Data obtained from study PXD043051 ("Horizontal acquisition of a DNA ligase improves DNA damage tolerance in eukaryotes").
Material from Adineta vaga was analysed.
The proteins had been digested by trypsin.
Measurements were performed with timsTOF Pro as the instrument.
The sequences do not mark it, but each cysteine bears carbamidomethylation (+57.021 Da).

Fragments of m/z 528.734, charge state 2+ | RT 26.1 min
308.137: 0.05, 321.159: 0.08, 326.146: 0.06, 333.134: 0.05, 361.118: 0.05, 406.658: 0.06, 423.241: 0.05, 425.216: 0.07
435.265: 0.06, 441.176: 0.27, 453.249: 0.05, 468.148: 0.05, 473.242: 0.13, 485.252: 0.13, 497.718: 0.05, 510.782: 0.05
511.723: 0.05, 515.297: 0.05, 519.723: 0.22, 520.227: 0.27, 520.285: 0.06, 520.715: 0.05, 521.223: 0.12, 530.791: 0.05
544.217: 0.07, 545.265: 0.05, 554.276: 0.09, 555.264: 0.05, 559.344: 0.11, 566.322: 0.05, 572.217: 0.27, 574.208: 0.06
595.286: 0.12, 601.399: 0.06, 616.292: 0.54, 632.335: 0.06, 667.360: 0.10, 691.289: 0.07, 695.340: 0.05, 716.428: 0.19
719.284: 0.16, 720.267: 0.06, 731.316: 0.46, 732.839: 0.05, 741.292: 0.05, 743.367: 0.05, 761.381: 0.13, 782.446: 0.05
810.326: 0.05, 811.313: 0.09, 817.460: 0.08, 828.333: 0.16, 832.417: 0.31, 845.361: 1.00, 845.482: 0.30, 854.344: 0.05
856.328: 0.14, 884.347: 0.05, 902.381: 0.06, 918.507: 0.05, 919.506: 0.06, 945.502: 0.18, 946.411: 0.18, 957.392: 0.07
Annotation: y6 845.361; y4 616.292; y5 731.316; b4 441.176; b5 572.217; precursor-H2O++ isotope 520.227; precursor-H2O++ 519.723; y6-NH3 828.333; b6 719.284; y3 485.252; y2-NH3 321.159; a6 691.289; a5 544.217; b3 326.146; b3-H2O 308.137; int(NDM) 361.118
Best candidate: QT(-h2o)NDMFYR
Confidence in the match: more likely than not, 70%
Observed mass: 1055.453 Da